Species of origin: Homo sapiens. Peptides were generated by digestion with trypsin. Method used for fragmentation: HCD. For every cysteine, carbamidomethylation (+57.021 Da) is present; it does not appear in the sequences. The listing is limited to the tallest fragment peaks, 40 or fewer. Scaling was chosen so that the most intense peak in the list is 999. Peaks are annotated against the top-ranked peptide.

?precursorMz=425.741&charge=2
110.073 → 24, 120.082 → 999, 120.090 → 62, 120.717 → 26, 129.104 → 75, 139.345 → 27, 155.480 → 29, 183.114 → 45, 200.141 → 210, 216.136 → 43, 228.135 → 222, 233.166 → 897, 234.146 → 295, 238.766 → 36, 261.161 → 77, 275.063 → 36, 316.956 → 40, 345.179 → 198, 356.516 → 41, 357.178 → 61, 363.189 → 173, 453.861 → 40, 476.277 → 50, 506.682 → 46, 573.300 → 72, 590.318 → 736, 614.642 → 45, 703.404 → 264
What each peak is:
234.146: y2 +SK
363.189: y3 +E
476.277: y4 +I
590.318: y5 +N
703.404: y6 +I
261.161: b2 +FI
129.104: y1-H2O
216.136: y2-H2O
345.179: y3-H2O
573.300: y5-NH3
233.166: a2
200.141: IN-CO internal
228.135: IN internal
357.178: NIE internal
120.082: immonium F
ID: FINIESK (almost certain)
PTMs: none | Bonds covered: 5 of 6 | From protein: Putative methyltransferase NSUN7 (NSUN7, Q8NE18) | Position in protein: 354-360 | Neutral mass: 849.467 Da